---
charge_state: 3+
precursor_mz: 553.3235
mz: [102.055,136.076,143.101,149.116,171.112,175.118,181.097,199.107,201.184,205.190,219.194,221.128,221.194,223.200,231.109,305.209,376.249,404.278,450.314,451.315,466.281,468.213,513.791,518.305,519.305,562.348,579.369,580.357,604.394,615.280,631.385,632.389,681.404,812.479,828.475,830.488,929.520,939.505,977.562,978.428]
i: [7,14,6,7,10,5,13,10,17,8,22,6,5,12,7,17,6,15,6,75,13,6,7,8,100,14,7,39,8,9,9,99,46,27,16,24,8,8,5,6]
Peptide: [iTRAQ8plex]-VDLPTFTEK[iTRAQ8plex] [0.99]
Error: -3.7 ppm
Explained intensity: 74%
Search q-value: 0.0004
Protein match: Pyruvate kinase (PK3, Q2TSW8)
Protein positions: 197-205
Organism: Phaeodactylum tricornutum
Marked peaks: y1 (451.315) | y2 (580.357) | y3 (681.404) | y4 (828.475) | y5 (929.520) | y6 2+ (513.791) | b1 (404.278) | b2 (519.305) | b3 (632.389) | b5 (830.488) | b6 (977.562) | y2-H2O (562.348) | b5-H2O (812.479) | a3 (604.394) | int(PT-CO) (171.112) | int(PT-H2O) (181.097) | int(PT) (199.107) | immonium E (102.055) | intact tag (305.209)

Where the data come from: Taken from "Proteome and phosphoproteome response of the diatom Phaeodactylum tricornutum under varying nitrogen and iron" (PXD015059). Sample: Phaeodactylum tricornutum. Sample details: material: cells. Digest: trypsin. Acquired on LTQ Orbitrap Velos.